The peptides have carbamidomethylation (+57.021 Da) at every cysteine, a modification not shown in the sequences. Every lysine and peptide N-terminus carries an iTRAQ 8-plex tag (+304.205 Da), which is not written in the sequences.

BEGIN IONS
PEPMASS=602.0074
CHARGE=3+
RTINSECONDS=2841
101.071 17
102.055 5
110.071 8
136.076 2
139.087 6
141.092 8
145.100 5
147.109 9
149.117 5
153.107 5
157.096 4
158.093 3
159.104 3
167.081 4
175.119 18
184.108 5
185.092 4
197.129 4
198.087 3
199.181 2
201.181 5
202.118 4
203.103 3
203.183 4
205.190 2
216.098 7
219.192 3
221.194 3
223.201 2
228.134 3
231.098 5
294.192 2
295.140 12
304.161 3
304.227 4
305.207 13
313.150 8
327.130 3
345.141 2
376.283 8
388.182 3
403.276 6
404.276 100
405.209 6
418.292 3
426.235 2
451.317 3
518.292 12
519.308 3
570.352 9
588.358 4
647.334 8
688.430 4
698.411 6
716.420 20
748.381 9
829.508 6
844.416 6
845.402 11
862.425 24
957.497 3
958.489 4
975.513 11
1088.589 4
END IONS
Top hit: VPSQLLNTELTER
Reliability: 99%
Modified residues: only the fixed ones; Calculated monoisotopic mass: 1803.0045 Da; Residues the ladder does not order: P2-S3
Peak identities: 404.276 = b1, 862.425 = y7, 716.420 = b4, 175.119 = y1, 101.071 = Imm-Q, 295.140 = internal-PSQ-H2O, 518.292 = y4, 975.513 = y8, 845.402 = y7-NH3, 748.381 = y6, 570.352 = b3-H2O, 313.150 = internal-PSQ, 376.283 = a1, 647.334 = y5, 216.098 = internal-SQ, 405.209 = y3, 844.416 = y7-H2O, 698.411 = b4-H2O, 829.508 = b5, 231.098 = internal-TE, 102.055 = Imm-E, 958.489 = y8-NH3, 1088.589 = y9, 688.430 = a4, 588.358 = b3, 157.096 = internal-PS-CO, 167.081 = internal-PS-H2O, 185.092 = internal-PS, 388.182 = y3-NH3, 957.497 = y8-H2O, 228.134 = internal-LN, 327.130 = internal-NTE-H2O, 158.093 = y1-NH3, 203.103 = internal-TE-CO, 304.161 = y2, 198.087 = internal-SQ-H2O, 345.141 = internal-NTE, 426.235 = internal-PSQL

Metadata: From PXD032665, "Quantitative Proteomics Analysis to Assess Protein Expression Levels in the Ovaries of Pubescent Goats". The material is from Capra hircus. Conditions of this sample: strain: Anhui white goat; material: ovary; itraq mix: prepubertal and pubertal ovaries. Digestion of the proteins employed trypsin. Run on Q Exactive HF.